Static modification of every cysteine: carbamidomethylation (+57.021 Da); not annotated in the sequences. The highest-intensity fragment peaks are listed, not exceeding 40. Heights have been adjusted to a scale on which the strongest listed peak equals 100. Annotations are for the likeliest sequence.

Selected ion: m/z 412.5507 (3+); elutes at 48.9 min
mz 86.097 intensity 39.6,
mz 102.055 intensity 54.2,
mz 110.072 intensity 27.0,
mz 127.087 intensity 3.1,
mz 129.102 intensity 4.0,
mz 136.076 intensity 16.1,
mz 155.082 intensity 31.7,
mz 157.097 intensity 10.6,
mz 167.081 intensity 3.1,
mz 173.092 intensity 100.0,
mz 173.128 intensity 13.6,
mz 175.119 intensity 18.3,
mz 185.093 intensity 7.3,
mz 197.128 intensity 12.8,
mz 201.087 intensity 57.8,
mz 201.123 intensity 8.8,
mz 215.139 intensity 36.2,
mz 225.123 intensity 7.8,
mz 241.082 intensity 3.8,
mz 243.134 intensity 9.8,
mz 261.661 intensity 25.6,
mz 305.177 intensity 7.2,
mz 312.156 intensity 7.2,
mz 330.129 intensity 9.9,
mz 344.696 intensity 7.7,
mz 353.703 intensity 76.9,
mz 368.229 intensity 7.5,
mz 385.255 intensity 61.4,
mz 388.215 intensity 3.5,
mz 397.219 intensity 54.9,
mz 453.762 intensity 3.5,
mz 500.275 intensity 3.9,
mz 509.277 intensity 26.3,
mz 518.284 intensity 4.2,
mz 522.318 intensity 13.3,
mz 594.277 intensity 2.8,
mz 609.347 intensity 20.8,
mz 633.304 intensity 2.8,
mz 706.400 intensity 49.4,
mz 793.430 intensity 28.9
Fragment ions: 175.119 [y1 +R], 385.255 [y3 +PI], 522.318 [y4 +H], 261.661 [y4(2+)], 609.347 [y5 +S], 305.177 [y5(2+)], 706.400 [y6 +P], 353.703 [y6(2+)], 793.430 [y7 +S], 397.219 [y7(2+)], 453.762 [y8(2+) +L], 518.284 [y9(2+) +E], 201.087 [b2 +AE], 330.129 [b3 +E], 368.229 [y3-NH3], 344.696 [y6-H2O(2+)], 388.215 [y7-H2O(2+)], 509.277 [y9-H2O(2+)], 173.092 [a2], 157.097 [SP-CO internal], 167.081 [SP-H2O internal], 173.128 [LS-CO internal], 185.093 [SP internal], 201.123 [LS internal], 215.139 [EL-CO internal], 225.123 [EL-H2O internal], 243.134 [EL internal], 86.097 [Imm-L/I], 102.055 [Imm-E], 110.072 [Imm-H]
What it could be:
#1 AEELSPSHPIR, probability 99%
PTMs: none; Calculated mass: 1234.6306 Da; Error: -0.3 ppm; Share of listed intensity explained: 90%; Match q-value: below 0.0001; Protein: 14-3-3 domain-containing protein (NEMVEDRAFT_v1g165473, A7S252); Organism: Nematostella vectensis

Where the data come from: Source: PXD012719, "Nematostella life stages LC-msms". Sample from Nematostella vectensis. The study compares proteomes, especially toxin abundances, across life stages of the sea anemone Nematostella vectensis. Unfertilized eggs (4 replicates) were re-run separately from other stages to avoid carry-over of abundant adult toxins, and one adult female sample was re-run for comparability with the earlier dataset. Proteolytic enzyme: trypsin. Run on Q Exactive, fragmented with HCD.